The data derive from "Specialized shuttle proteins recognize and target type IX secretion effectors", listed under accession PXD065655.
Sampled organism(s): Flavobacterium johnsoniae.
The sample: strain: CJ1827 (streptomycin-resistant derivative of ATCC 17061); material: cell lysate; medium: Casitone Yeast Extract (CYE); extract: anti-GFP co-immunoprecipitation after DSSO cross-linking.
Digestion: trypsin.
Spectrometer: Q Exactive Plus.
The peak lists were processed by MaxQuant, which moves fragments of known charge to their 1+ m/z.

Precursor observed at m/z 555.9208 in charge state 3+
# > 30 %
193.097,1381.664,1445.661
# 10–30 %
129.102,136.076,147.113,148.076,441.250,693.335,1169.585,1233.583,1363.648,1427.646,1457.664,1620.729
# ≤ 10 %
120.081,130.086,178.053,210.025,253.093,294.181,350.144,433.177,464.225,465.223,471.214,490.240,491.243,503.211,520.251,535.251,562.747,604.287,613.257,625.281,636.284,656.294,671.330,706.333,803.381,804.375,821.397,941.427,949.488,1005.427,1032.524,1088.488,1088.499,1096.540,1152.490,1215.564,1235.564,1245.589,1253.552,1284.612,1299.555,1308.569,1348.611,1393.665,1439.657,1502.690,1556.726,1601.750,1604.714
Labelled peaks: 147.11 [y(1)], 294.18 [y(2)], 441.25 [y(3)], 693.34 [y(5)], 821.40 [y(6)], 949.49 [y(7)], 1233.58 [y(9)], 1348.61 [y(10)], 1445.66 [y(11)], 433.18 [b(3)], 613.26 [b(9)^2+], 129.10 [y(1)-18], 130.09 [y(1)-17], 803.38 [y(6)-18], 804.38 [y(6)-17], 1032.52 [y(8)-64], 1169.59 [y(9)-64], 1215.56 [y(9)-18], 1284.61 [y(10)-64], 1381.66 [y(11)-64], 1427.65 [y(11)-18], 1308.57 [b(10)-64], 193.10 [a(1)], 253.09 [internal-DH], 350.14 [internal-PDH], 625.28 [internal-PDHM[Oxidation]K], 120.08 [imm. F], 136.08 [imm. Y]
Call: [Carbamidomethyl]-YPDHM[Oxidation]KQHDFFK (confidence 0.55) or YPD[Carbamidomethyl]HM[Oxidation]KQHDFFK (confidence 0.10)
The doubt is over which residue is modified.
Observed mass: 1664.741 Da